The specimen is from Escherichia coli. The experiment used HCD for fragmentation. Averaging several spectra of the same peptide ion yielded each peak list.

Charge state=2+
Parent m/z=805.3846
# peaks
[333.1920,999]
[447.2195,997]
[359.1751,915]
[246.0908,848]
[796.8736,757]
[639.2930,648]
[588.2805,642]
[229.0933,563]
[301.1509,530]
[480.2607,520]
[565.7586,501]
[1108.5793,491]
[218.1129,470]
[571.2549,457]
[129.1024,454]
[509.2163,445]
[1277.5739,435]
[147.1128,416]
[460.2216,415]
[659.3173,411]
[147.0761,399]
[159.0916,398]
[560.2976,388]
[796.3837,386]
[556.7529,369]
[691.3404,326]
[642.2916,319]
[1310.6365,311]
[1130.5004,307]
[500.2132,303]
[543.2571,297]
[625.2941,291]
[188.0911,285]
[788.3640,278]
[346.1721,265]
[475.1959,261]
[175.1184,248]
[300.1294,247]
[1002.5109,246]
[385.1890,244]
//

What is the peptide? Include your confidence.
NNAGGH[+57.0215]ANHSLFWK
Certainty: 95%

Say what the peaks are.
[(129.1024, "y1-H2O"), (147.1128, "y1"), (159.0916, "imm W"), (229.0933, "b2"), (300.1294, "b3"), (333.1920, "y2"), (480.2607, "y3"), (500.2132, "b10-H2O 2+"), (509.2163, "b10 2+"), (556.7529, "b11-H2O 2+"), (565.7586, "b11 2+"), (639.2930, "b12 2+"), (691.3404, "y12 2+"), (796.3837, "precursor-H2O 2+"), (796.8736, "precursor-NH3 2+"), (1002.5109, "y8"), (1130.5004, "b11"), (1277.5739, "b12"), (1310.6365, "y11")]

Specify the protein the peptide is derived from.
Superoxide dismutase [Mn] (sodA, P00448), residues 74 to 87.

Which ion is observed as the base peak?
The signal at m/z 333.1920 is annotated y2: the last 2 residues (WK), charge 1+.